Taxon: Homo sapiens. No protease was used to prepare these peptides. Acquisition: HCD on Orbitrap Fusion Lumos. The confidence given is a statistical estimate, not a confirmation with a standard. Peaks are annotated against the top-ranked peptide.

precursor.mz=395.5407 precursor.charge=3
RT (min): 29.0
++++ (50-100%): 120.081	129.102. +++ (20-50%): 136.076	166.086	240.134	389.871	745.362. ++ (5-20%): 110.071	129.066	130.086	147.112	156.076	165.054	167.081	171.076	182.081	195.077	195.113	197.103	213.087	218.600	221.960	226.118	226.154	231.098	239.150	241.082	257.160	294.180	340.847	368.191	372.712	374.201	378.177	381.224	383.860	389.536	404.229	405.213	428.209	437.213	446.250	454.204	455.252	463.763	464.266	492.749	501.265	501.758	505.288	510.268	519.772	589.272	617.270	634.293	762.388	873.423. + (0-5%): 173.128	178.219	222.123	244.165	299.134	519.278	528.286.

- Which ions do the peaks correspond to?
  166.09: y1 | 294.18: y2 | 463.76: y7^2+ | 528.29: y8^2+ | 510.27: b8^2+ | 404.23: y3-H2O | 405.21: y3-NH3 | 455.25: y7-NH3^2+ | 519.28: y8-H2O^2+ | 519.77: y8-NH3^2+ | 241.08: b2-H2O | 454.20: b4-H2O | 617.27: b5-H2O | 745.36: b6-H2O | 873.42: b7-H2O | 437.21: b7-H2O^2+ | 501.27: b8-H2O^2+ | 501.76: b8-NH3^2+ | 231.10: a2 | 389.54: prec-H2O^3+ | 257.16: internal KQ | 505.29: internal GRYK | 120.08: imm F | 136.08: imm Y | 389.87: prec-H2O^3+ M+1 | 464.27: y7^2+ M+1

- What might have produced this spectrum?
  1) EEGRYKQKF: 99%

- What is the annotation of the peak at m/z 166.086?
  m/z: 166.086 | Ion: y1 | Description: the last residue (F), charge 1+